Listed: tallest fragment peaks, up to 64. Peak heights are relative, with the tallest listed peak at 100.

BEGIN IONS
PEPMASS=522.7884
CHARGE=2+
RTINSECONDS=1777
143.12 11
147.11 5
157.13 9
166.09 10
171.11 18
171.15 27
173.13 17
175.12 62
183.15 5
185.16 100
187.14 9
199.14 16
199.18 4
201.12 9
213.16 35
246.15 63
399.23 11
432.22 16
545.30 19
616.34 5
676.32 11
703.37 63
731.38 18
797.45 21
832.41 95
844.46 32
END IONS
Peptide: VLESAIAN(deam)AR
Confidence: near certain
Modified residues: deamidation on N8 | Monoisotopic mass: 1043.5611 Da | Bonds covered: 7 of 9 | Observed mass: 1043.562 Da | Order taken from the database: V1-L2, A7-N8
Fragment assignments:
* 175.12 = y1
* 185.16 = a2
* 213.16 = b2
* 246.15 = y2
* 432.22 = y4
* 545.30 = y5
* 616.34 = y6
* 703.37 = y7
* 832.41 = y8

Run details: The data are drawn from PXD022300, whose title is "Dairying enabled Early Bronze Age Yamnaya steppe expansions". Experimental condition: organism: Homo sapiens; material: dental calculus (ancient). Digestion protease: trypsin. The instrument used was Q Exactive HF.